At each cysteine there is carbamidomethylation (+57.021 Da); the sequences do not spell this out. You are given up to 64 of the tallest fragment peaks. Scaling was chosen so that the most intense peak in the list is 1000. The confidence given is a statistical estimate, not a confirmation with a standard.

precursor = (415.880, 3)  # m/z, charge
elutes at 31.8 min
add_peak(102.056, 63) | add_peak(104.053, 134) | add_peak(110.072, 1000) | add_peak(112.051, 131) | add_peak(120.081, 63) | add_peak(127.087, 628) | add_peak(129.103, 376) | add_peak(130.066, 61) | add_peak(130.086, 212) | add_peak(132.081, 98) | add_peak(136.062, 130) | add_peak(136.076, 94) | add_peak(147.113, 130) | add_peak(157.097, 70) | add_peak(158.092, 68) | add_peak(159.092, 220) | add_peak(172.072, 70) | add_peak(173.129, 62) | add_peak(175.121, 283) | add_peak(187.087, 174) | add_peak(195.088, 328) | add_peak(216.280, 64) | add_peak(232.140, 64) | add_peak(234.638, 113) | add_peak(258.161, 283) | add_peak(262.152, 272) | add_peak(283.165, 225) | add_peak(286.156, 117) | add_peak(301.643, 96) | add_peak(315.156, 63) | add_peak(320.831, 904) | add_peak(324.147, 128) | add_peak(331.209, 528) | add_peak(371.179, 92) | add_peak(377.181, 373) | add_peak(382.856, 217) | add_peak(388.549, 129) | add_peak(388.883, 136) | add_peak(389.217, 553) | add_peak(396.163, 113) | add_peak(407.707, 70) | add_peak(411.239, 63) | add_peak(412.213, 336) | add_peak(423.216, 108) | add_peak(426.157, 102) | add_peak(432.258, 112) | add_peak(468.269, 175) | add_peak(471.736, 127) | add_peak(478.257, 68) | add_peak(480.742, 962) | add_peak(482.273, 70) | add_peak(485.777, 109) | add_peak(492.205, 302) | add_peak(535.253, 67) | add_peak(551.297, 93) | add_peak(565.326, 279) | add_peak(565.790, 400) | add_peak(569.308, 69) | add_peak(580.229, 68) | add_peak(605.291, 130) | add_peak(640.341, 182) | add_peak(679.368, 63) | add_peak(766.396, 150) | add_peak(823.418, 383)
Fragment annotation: imm(H) 110.072, GV-CO internal 129.103, GV internal 157.097, y(1)-NH3 158.092, imm(W) 159.092, y(1) 175.121, HG internal 195.088, y(4)++ 234.638, a(2) 258.161, y(5)++ 283.165, b(2) 286.156, y(9)+++ 320.831, WH internal 324.147, y(3) 331.209, y(10)+++ 382.856, HGSN internal 396.163, y(8)++ 412.213, b(3) 423.216, y(4) 468.269, y(9)-H2O++ 471.736, y(9)++ 480.742, y(5) 565.326, y(6) 679.368, y(7) 766.396, y(8) 823.418
Peptide matches:
#1 VWHGSNPHGVR (99%)
Modifications: none; Elemental formula: C55H80N20O14; Bonds covered: 9 of 10; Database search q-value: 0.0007; From protein: Collagen alpha-1(XV) chain (Col15a1, O35206); Position in protein: 1302-1312; Organism: Mus musculus; Precursor neutral mass: 1244.618 Da; Peptide ends: one end was not made by the enzyme

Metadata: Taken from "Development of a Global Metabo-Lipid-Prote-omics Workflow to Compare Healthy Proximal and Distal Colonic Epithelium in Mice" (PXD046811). Origin (species): Mus musculus. The peptides come from proteins digested with trypsin. Spectra were acquired by HCD fragmentation; the instrument was Q Exactive HF-X.